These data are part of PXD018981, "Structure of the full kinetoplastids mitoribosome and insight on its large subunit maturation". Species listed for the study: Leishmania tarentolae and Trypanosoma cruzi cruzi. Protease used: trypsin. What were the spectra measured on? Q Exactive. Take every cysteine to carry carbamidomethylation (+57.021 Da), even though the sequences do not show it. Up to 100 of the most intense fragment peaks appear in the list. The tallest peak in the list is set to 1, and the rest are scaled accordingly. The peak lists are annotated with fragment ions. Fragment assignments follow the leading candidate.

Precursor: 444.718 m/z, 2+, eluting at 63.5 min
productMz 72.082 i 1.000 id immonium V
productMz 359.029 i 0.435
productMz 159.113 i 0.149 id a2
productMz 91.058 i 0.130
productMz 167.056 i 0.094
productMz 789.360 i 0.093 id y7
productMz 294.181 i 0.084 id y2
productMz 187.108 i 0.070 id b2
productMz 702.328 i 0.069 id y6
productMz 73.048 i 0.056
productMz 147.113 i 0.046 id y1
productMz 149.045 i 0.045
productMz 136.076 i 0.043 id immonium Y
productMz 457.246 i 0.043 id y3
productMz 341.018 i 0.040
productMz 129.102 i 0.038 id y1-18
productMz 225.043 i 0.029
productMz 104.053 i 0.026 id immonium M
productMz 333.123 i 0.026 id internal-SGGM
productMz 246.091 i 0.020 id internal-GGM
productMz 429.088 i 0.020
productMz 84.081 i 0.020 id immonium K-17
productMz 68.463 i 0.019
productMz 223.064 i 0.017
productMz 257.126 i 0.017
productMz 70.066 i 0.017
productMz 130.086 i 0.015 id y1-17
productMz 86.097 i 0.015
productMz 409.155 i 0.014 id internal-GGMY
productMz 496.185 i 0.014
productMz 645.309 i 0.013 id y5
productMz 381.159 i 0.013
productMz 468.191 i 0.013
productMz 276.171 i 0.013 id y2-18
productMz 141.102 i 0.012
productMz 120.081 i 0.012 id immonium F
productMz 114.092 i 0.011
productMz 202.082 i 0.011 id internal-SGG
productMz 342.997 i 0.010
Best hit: VSGGMYFK
ID confidence: very strong
Other candidates: none
Modified residues: none | Molecular formula: C41H61N9O11S | Monoisotopic mass: 887.4211 Da | Intensity explained: 64% | Taxon: Leishmania tarentolae | Precursor neutral mass: 887.421 Da